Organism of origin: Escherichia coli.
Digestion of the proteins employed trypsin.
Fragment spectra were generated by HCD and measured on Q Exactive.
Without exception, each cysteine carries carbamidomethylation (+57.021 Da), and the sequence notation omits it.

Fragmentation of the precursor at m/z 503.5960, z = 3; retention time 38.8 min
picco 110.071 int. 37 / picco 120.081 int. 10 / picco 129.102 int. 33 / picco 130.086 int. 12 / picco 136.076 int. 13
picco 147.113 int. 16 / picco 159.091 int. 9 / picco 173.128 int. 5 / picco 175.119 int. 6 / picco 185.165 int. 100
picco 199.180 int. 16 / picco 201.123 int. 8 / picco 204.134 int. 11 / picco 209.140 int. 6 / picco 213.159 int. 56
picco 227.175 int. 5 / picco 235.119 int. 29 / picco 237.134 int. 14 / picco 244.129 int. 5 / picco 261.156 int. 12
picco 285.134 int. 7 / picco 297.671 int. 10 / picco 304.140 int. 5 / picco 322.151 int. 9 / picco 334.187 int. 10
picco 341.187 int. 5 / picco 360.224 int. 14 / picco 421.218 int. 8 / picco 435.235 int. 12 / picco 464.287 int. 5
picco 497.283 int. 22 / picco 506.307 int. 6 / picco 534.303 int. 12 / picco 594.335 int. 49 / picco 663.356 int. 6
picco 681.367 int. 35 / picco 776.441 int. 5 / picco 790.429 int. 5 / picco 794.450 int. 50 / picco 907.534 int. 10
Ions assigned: y1 = 147.113, y2 = 204.134, y4 = 464.287, b2 = 244.129, y1-H2O = 129.102, y1-NH3 = 130.086, immonium H = 110.071, immonium F = 120.081, immonium Y = 136.076
Candidate: KDSTAELYHFIGK
Est. probability: 90%
Competing matches: none found
PTMs: none; Theoretical neutral mass: 1507.7671 Da; Intensity explained: 21%; Bonds covered: 4 of 12; Protein: Methionine--tRNA ligase (metG, Q8X7E7); Location: 284-296; Taxon: Escherichia coli